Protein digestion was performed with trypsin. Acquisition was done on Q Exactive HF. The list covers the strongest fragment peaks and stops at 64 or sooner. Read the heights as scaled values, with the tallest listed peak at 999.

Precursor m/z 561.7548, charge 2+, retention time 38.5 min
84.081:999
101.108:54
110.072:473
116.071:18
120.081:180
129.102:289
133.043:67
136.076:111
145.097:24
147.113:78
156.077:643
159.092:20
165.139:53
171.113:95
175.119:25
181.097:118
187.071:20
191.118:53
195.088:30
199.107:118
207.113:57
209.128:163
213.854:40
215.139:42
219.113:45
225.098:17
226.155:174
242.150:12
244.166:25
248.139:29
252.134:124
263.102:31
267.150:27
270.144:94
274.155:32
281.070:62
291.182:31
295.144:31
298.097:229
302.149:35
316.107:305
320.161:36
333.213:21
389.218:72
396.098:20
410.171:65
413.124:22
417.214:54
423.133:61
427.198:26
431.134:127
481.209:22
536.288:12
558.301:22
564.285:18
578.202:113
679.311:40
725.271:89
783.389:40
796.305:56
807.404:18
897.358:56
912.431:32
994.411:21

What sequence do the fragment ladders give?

Converting the precursor at m/z 561.7548 (2+) to neutral mass gives 1121.495 Da.

y series, read from the C-terminus, starting from water plus a proton (19.018):
y1 156.077: +137.059 = H
y2 316.107: +160.030 = C(+57.02)
y3 431.134: +115.027 = D
y4 578.202: +147.068 = F
y5 725.271: +147.069 = F
y6 796.305: +71.034 = A
y7 897.358: +101.053 = T
y8 994.411: +97.053 = P
Last y ion to MH+: 128.09 = K

b ladder (N-terminus first), start = proton (1.007):
b2 226.155: +225.148 = a gap that could be K + P
b(n) 807.404: +581.249 = a stretch of undetermined residues
Whole peptide (MH+, less water) minus the last b ion: 297.09 = a gap that could be C(+57.02) + H

The matching peptide is KPTAFFDC(cam)H; 1121.496 Da is its calculated mass.

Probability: 99%
Explained peaks: 84.081 = immonium K-NH3, 156.077 = y1+, 110.072 = immonium H, 316.107 = y2+, 298.097 = y2-H2O+, 120.081 = immonium F, 226.155 = b2+, 209.128 = b2-NH3+, 431.134 = y3+, 252.134 = PTA-H2O internal, 181.097 = PT-H2O internal, 199.107 = PT internal, 578.202 = y4+, 171.113 = PT-CO internal, 270.144 = PTA internal, 725.271 = y5+, 133.043 = immonium C(cam), 410.171 = FFD internal, 423.133 = FDC(cam) internal, 897.358 = y7+, 796.305 = y6+, 417.214 = PTAF internal, 101.108 = a1+, 191.118 = AF-CO internal, 219.113 = AF internal, 679.311 = PTAFFD internal, 320.161 = TAF internal, 302.149 = TAF-H2O internal, 295.144 = FF internal, 263.102 = FD internal, 267.150 = FF-CO internal, 413.124 = y3-H2O+, 481.209 = AFFD internal, 994.411 = y8+, 807.404 = b7+, 564.285 = PTAFF internal